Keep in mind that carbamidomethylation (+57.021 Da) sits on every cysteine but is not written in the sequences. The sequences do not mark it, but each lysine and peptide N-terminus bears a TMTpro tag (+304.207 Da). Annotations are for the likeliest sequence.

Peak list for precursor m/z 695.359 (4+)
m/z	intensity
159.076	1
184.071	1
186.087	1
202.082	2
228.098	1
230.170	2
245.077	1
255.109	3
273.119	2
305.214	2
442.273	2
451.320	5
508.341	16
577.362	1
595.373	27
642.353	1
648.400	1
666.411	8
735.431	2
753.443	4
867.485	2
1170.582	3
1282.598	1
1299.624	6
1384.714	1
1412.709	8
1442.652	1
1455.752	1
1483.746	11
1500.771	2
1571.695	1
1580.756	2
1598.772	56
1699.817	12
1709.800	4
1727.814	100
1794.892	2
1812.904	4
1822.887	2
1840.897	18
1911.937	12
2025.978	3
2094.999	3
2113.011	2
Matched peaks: 159.076 is internal-SA, 184.071 is internal-NS-H2O, 186.087 is internal-AN, 202.082 is internal-NS, 245.077 is internal-DE, 255.109 is internal-ANS-H2O, 273.119 is internal-ANS, 305.214 is cleaved tag, 442.273 is b1, 451.320 is y1, 508.341 is y2, 577.362 is y3-H2O, 595.373 is y3, 642.353 is b3, 648.400 is y4-H2O, 666.411 is y4, 735.431 is y5-H2O, 753.443 is y5, 867.485 is y6, 1170.582 is b7, 1282.598 is b8-NH3, 1299.624 is b8, 1384.714 is a9, 1412.709 is b9, 1455.752 is a10, 1483.746 is b10, 1580.756 is b11-H2O, 1598.772 is b11, 1699.817 is a12, 1709.800 is b12-H2O, 1727.814 is b12, 1812.904 is a13, 1822.887 is b13-H2O, 1840.897 is b13, 1911.937 is b14, 2025.978 is b15, 2094.999 is b16-H2O, 2113.011 is b16
Suggested sequence: HAEQERDELADEIANSASGK (99%)
Modified residues: only the fixed ones
Molecular formula: C103[13C]14H190N30[15N]4O43
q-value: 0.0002
From protein: Myosin-10 (Myh10, Q9JLT0)
Taxon: Rattus norvegicus
Neutral mass: 2777.407 Da
Order not shown by the fragments: A2-E3, Q4-D7

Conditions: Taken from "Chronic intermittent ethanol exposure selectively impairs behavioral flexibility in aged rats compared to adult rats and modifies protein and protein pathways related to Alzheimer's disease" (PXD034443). Organism(s): Rattus norvegicus. Sample details: material: hippocampus; time: young adult (8 weeks old at start); tmt mix: ethanol gavage and water gavage rats; fraction: 9. The proteins had been digested by trypsin. MS/MS acquired on Q Exactive HF.